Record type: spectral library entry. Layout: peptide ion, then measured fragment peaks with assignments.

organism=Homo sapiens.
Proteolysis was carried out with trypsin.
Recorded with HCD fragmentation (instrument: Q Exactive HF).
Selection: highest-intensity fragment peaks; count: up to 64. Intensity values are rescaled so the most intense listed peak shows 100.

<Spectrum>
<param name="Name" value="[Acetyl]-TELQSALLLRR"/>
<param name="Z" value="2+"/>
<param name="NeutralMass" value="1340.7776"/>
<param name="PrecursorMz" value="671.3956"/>
<Mz>101.0713 102.0555 104.0528 110.0718 112.0873 120.0811 126.0554 129.1026 136.0757 140.1074 144.0654 157.1338 167.8401 167.8578 167.9658 175.1195 197.1287 201.1233 215.1387 216.4610 229.1554 240.1713 242.1503 255.0979 270.2182 273.1081 298.2127 303.2521 314.1921 358.1990 369.2495 386.1938 397.2805 427.2772 478.8058 516.2932 535.3461 540.3634 589.2988 599.8694 601.2832 649.3849 651.3134 653.4584 654.3105 654.4364 662.3920 724.4874 811.5156 812.5306 828.5509 831.4355 832.4250 899.9692 922.5425 939.5757 944.5042 956.6048 982.5471 1043.5757 1046.5435 1052.6588 1167.6708 1185.6841</Mz>
<I>8 15 9 11 11 15 17 7 12 91 10 16 13 10 8 100 10 8 7 10 10 8 14 84 46 31 23 16 9 15 9 39 17 12 9 9 64 18 8 13 9 19 13 14 15 11 48 17 54 16 20 14 9 13 10 35 15 14 11 21 12 9 24 19</I>
<ion>"imm. Q" "imm. E" "" "" "imm. R-NH3" "" "" "" "" "" "b1" "" "" "" "" "y1" "" "" "" "" "" "" "internal LQ" "b2-H2O" "" "b2" "internal ALL" "" "y2-NH3" "a3" "" "b3" "" "y3-NH3" "y8^2" "" "y9^2" "y4-NH3" "" "y10^2" "b5" "" "" "y5-NH3" "b6-H2O" "" "precursor-H2O^2" "y6-NH3" "y7-NH3" "" "y7" "" "" "" "" "y8-NH3" "" "y8" "" "" "" "y9-NH3" "b10" ""</ion>
</Spectrum>
Confidence: very strong

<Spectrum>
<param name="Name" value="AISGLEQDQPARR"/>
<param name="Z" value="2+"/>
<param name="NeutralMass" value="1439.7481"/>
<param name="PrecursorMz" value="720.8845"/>
<Mz>112.0875 140.1070 157.1343 175.1197 180.2107 180.2310 180.3357 185.1295 216.6398 258.1453 284.1719 303.2420 305.6782 311.1721 314.1889 329.1827 387.1879 414.2709 435.7316 442.2650 453.2581 471.2677 482.2867 499.3123 500.2558 563.3182 564.3214 571.3106 576.2827 585.3010 609.3588 610.3476 612.8258 620.3096 621.8309 627.3702 628.8218 630.2727 660.3894 671.3701 680.3719 680.8729 682.3907 685.3617 691.4031 699.3634 702.4177 703.3751 703.8643 711.8755 712.3726 725.3754 814.3992 853.4296 870.4636 982.4746 999.5001 1152.5778 1196.6588 1238.6394 1239.6218 1240.6066 1266.6472 1284.6667</Mz>
<I>11 11 49 66 12 9 8 20 11 9 8 17 9 10 21 22 8 10 23 11 10 8 26 14 6 7 31 11 6 13 11 24 18 8 15 100 26 16 13 72 11 11 11 7 44 6 17 20 8 37 42 11 32 13 7 20 6 9 7 7 20 9 20 19</I>
<ion>"imm. R-NH3" "" "a2" "y1" "" "" "" "b2" "" "internal ISG" "" "" "" "b4-H2O" "" "b4" "internal SGLE" "a5" "y7^2" "b5" "internal QPAR" "" "y4-NH3" "y4" "y8^2" "" "" "b6" "" "y10^2" "" "y5-NH3" "" "y11-NH3^2" "" "y5" "y11^2" "" "" "a7" "" "" "" "y12^2" "" "b7" "" "" "" "precursor-H2O^2" "precursor-NH3^2" "y6-NH3" "b8" "y7-NH3" "y7" "y8-NH3" "y8" "y10-NH3" "" "y11-H2O" "y11-NH3" "" "b12" ""</ion>
</Spectrum>
Confidence: very strong

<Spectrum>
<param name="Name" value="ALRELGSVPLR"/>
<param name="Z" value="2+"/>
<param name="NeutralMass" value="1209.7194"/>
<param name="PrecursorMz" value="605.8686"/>
<Mz>84.0817 86.0973 110.0718 112.0876 115.0874 120.0813 126.0920 129.1028 130.0974 136.0758 140.1075 151.4602 151.4753 151.5865 151.5980 157.1342 158.0931 175.1197 185.1293 185.1647 199.1803 211.1448 213.1604 216.8276 217.1377 303.2605 305.1625 341.2306 342.2039 368.2314 385.2571 453.2473 470.2568 503.7094 505.2930 548.2577 548.7612 570.3333 573.3281 583.3657 584.3531 588.3499 596.8643 597.2518 597.3548 597.8416 600.3539 628.3792 727.3995 741.4613 790.4280 798.4846 826.4783 862.3241 870.5089 871.5261 883.4772 897.5406 997.5593 1008.6225 1009.5994 1010.5757 1036.6335 1037.6135</Mz>
<I>43 42 11 7 6 10 7 12 6 12 70 15 8 8 6 25 8 100 13 13 7 8 13 16 7 17 12 13 12 31 16 9 7 7 9 8 12 7 8 9 6 28 20 7 16 37 11 30 6 17 6 13 41 11 27 11 7 6 9 19 16 9 24 13</I>
<ion>"" "imm. L/I" "" "imm. R-NH3" "" "" "" "" "" "" "" "" "" "" "" "a2" "y1-NH3" "y1" "b2" "" "" "internal PL" "" "" "" "" "" "b3" "" "y3-NH3" "y3" "b4-NH3" "" "" "y9-NH3^2" "" "" "" "" "b5" "" "" "precursor-H2O^2" "" "precursor-NH3^2" "" "" "y6" "" "y7" "" "a8" "b8" "" "y8" "" "" "" "" "" "" "" "" ""</ion>
</Spectrum>
Confidence: very strong

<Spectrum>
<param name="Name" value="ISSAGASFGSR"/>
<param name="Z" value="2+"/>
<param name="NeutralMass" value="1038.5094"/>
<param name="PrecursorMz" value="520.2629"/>
<Mz>72.0818 81.3501 84.0817 86.0973 110.0721 126.0918 129.0665 129.1030 131.0818 140.1075 147.0768 149.0456 155.1187 157.0618 157.1346 159.0769 166.0615 167.0565 173.1291 175.1196 183.1136 198.0885 201.1239 216.0979 223.1573 228.0979 229.1197 234.1239 251.1504 252.1324 256.2013 269.1255 270.1455 299.0612 300.0644 303.1329 303.2421 313.1883 319.1752 341.1836 356.1591 411.1994 416.0378 454.7273 463.2474 466.2426 488.3226 510.7625 511.2624 553.2718 624.3110 674.3908 681.3329 742.4299 752.3708 756.4645 788.4302 811.4166 821.3975 829.4559 839.4027 890.4168 908.4224 926.4355</Mz>
<I>2 2 6 100 9 2 2 3 8 9 2 3 2 2 2 6 8 2 26 10 8 6 29 4 3 4 2 4 11 3 4 2 15 5 5 2 4 2 7 4 3 8 2 2 12 8 4 2 2 23 14 4 57 2 23 4 18 3 3 2 54 2 5 40</I>
<ion>"" "" "" "imm. L/I" "" "" "internal AG" "" "internal SA-CO" "" "" "" "" "" "" "internal SA" "" "" "a2" "y1" "b2-H2O" "internal SAG-H2O" "b2" "internal SAG" "" "" "" "" "" "" "" "" "b3-H2O" "" "" "internal SSAG" "" "" "y3" "b4-H2O" "" "y9-H2O^2" "" "" "" "y4" "" "" "precursor-H2O^2" "y5" "y6" "" "y7" "" "y8" "" "" "" "y9-H2O" "" "y9" "" "y10-H2O" "y10"</ion>
</Spectrum>
Confidence: very strong